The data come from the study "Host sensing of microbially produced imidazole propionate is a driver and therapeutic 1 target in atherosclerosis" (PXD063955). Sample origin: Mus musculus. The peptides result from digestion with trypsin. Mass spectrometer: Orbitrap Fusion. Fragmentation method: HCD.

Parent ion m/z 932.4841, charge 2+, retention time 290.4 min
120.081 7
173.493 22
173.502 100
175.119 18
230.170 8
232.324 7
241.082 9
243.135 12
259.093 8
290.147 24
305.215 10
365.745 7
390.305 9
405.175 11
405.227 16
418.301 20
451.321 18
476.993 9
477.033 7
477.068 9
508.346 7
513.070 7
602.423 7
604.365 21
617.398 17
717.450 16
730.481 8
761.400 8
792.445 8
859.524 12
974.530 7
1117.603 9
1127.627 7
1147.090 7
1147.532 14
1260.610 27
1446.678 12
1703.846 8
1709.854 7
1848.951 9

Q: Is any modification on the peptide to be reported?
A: Affirmative: a TMTpro tag on the N-terminus and carbamidomethylation on C6.

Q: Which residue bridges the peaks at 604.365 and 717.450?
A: Gap 113.085: leucine or isoleucine (L/I), residue mass 113.084.

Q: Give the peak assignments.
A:
* 175.119 = y1
* 405.227 = y3
* 761.400 = y6
* 1147.532 = y9
* 1260.610 = y10
* 1446.678 = y12
* 418.301 = b1
* 604.365 = b3
* 717.450 = b4
* 974.530 = b6
* 390.305 = a1
* 305.215 = intact tag

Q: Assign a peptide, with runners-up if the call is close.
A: (+304.21)-LADLPC(+57.02)ELQDMVR
Est. probability: 99%
Runners-up: -

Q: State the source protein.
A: Tight junction-associated protein 1 (Tjap1, Q9DCD5), residues 191 to 203.

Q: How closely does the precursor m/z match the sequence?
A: Compared with the calculated m/z (932.4850), the error amounts to -1.0 ppm.